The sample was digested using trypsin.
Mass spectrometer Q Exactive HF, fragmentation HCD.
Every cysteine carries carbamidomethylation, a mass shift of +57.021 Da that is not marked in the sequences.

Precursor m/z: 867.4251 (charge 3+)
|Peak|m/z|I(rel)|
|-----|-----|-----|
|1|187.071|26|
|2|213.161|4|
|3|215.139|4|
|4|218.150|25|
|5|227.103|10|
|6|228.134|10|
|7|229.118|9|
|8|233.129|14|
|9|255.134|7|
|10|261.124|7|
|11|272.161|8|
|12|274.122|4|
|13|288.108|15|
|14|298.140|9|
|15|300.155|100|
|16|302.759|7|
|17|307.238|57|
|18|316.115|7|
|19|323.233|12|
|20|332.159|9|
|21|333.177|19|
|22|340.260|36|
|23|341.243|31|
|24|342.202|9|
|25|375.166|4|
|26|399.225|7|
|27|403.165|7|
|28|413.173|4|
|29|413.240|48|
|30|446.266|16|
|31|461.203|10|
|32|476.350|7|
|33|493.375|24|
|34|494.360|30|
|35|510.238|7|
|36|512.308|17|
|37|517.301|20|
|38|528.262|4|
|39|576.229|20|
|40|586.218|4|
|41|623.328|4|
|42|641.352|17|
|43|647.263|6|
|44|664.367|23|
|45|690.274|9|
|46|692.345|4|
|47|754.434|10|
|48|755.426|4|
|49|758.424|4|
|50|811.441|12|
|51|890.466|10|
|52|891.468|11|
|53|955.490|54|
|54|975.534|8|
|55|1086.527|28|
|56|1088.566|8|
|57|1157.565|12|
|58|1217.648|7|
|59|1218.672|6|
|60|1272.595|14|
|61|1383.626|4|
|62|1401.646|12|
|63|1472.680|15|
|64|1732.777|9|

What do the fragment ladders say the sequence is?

Since the precursor at m/z 867.4251 has charge 3+, its neutral mass is 2599.253 Da.

y ions, from the C-terminus, starting at water plus a proton (19.018):
y2 218.150: +199.132 = maybe A + K; order not shown
y3 333.177: +115.027 = D
y4 446.266: +113.089 = L/I
y5 517.301: +71.035 = A
y6 664.367: +147.066 = F
y7 811.441: +147.074 = F
y9 955.490: +144.049 = maybe G + S; order not shown
y10 1086.527: +131.037 = M
y11 1157.565: +71.038 = A
y12 1272.595: +115.030 = D
y13 1401.646: +129.051 = E
y14 1472.680: +71.034 = A
Subtracting the last y ion from MH+: 1127.58 = a gap, not read here

The b series is read from the N-terminus and starts from a proton (1.007):
b(n) 187.071: +186.064 = maybe W, or A + D, or E + G; order not shown
b(n) 300.155: +113.084 = L/I
b(n) 413.240: +113.085 = L/I
b(n) 512.308: +99.068 = V
b(n) 641.352: +129.044 = E
b(n) 754.434: +113.082 = L/I

b 754.434 plus y 1472.680 differs from the neutral mass plus two protons by 374.15 = a gap, not read here

Partial sequence: [gap 186.064]LLVEL[gap 374.15]AEDAM[gap 144.049]FFALD[gap 199.132]. Each L may be isoleucine.

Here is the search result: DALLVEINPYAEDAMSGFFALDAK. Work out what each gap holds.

Gap 186.064 -> DA (186.064)
Gap 374.15 -> NPY (374.159)
Gap 144.049 -> SG (144.053)
Gap 199.132 -> AK (199.132)
Peptide mass: 2599.252 Da (calculated).

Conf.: 99%
Matched peaks: 187.071 -> b2; 213.161 -> internal-LV; 218.150 -> y2; 228.134 -> internal-IN; 229.118 -> internal-VE; 233.129 -> internal-PY-CO; 261.124 -> internal-PY; 272.161 -> a3; 300.155 -> b3; 316.115 -> internal-AED; 332.159 -> internal-PYA; 333.177 -> y3; 342.202 -> internal-LVE; 375.166 -> internal-NPY; 413.240 -> b4; 446.266 -> y4; 461.203 -> internal-PYAE; 512.308 -> b5; 517.301 -> y5; 576.229 -> internal-PYAED; 641.352 -> b6; 664.367 -> y6; 754.434 -> b7; 811.441 -> y7; 955.490 -> y9; 1086.527 -> y10; 1157.565 -> y11; 1272.595 -> y12; 1383.626 -> y13-H2O; 1401.646 -> y13; 1472.680 -> y14